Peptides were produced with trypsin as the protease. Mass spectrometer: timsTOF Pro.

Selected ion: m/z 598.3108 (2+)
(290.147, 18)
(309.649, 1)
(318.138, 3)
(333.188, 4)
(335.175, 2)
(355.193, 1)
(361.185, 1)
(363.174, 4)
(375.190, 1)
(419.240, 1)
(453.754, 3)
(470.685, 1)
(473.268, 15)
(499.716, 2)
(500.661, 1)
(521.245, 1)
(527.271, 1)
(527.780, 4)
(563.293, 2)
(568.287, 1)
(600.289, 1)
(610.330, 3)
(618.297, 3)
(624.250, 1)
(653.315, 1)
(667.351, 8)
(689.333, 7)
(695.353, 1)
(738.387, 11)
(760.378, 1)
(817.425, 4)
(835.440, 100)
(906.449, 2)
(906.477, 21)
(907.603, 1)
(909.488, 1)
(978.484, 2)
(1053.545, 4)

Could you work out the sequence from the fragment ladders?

The precursor has m/z 598.3108 and charge 2+, which gives a neutral mass of 1194.607 Da.

y ions in order from the C-terminus, measured from water plus a proton (19.018):
y(n) 473.268: +454.250 = a gap (residues unknown)
y(n) 610.330: +137.062 = H
y(n) 667.351: +57.021 = G
y(n) 738.387: +71.036 = A
y(n) 835.440: +97.053 = P
y(n) 906.477: +71.037 = A
y(n) 1053.545: +147.068 = F
The whole peptide (MH+) lies 142.07 above the last y ion, matching a gap consistent with A + A

b ions read from the N-terminal end; the starting point is a proton (1.007):
b(n) 290.147: +289.140 = a gap (residues unknown)
b(n) 361.185: +71.038 = A
b(n) 978.484: +617.299 = a gap (residues unknown)
How far from the last b ion to MH+ minus water? 199.12 = a gap, perhaps A + K

Across the two ladders, b 978.484 to the complement of y 473.268: 255.13 = a gap (residues unknown)

That gives {142.07}FAPAGH{255.13}{199.12}; these steps do not settle the rest.

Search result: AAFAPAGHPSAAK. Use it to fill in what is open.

AA weighs 142.074, for the gap of 142.07.
PSA weighs 255.122, for the gap of 255.13.
AK weighs 199.132, for the gap of 199.12.
Peptide mass: 1194.615 Da (calculated).

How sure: 99%
Assignments:
290.15 → b3+
361.19 → b4+
363.17 → int PAGH
473.27 → y5+
527.27 → y11++
568.29 → b7-H2O+
610.33 → y6+
667.35 → y7+
738.39 → y8+
817.43 → y9-H2O+
835.44 → y9+
906.48 → y10+
978.48 → b11+
1053.55 → y11+